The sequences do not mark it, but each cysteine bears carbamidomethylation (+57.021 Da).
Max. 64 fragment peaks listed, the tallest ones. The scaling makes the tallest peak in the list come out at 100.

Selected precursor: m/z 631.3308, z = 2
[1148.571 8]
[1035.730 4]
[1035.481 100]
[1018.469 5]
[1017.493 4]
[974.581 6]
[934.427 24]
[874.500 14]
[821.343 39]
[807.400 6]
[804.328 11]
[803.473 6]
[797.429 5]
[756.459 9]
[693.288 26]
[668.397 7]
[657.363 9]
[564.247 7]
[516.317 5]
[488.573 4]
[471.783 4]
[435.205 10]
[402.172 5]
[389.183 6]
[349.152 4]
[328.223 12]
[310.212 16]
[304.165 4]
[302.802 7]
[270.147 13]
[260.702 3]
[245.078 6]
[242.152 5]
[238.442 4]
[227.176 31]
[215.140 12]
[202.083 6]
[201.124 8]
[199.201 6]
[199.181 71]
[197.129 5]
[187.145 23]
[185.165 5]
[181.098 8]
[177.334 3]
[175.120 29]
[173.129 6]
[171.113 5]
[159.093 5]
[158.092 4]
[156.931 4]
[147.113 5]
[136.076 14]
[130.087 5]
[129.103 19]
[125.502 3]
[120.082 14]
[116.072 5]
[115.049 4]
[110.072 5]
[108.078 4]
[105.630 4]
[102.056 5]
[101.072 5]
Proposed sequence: IITLQEEMER
Probability correct: 0.99
Alternatives: none
Modifications: none | Intensity explained: 63% | Bond coverage: 9 of 9 | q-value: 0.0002
Peak labels: 1035.481: y8, 199.181: a2, 821.343: y6, 227.176: b2, 175.120: y1, 693.288: y5, 934.427: y7, 187.145: IT-CO internal, 310.212: b3-H2O, 328.223: b3, 215.140: IT internal, 804.328: y6-NH3, 435.205: y3, 1148.571: y9, 564.247: y4, 197.129: IT-H2O internal, 102.056: imm(E), 402.172: y6-H2O^2, 242.152: LQ internal, 101.072: imm(Q), 1018.469: y8-NH3, 158.092: y1-NH3, 304.165: y2

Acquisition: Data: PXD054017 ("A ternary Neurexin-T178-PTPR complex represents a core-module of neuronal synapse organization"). Species listed for the study: Mus musculus and Rattus norvegicus. The protease used was trypsin. Peptide fragmentation: HCD.